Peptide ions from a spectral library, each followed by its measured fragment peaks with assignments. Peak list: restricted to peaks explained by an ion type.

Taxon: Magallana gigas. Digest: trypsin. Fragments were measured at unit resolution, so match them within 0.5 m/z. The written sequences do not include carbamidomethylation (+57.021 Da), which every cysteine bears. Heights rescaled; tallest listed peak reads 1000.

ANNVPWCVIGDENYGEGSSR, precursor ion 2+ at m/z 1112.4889
399.37;43 = b4,
406.38;32 = y4,
592.33;152 = y6,
665.33;30 = b6-NH3,
755.44;86 = y7,
842.50;36 = b7,
869.52;93 = y8,
913.59;1000 = y16++,
924.46;71 = b8-NH3,
941.55;30 = b8,
998.36;123 = y9,
999.41;43 = y9 isotope,
1036.48;31 = b9-H2O,
1037.55;128 = b9-NH3,
1038.52;37 = b9-NH3 isotope,
1054.56;100 = b9,
1055.56;37 = b9 isotope,
1103.56;33 = precursor-H2O++,
1170.49;474 = y11,
1171.50;172 = y11 isotope,
1226.54;37 = b11,
1227.67;35 = b11 isotope,
1283.52;254 = y12,
1284.61;115 = y12 isotope,
1355.73;46 = b12,
1356.73;37 = b12 isotope,
1382.68;128 = y13,
1383.68;48 = y13 isotope,
1542.68;111 = y14,
1543.72;64 = y14 isotope,
1615.76;29 = b14-NH3,
1632.76;75 = b14,
1633.89;84 = b14 isotope,
1728.77;36 = y15,
1729.79;30 = y15 isotope,
1808.87;39 = y16-NH3,
1825.86;839 = y16,
1826.91;500 = y16 isotope
Estimated confidence: firm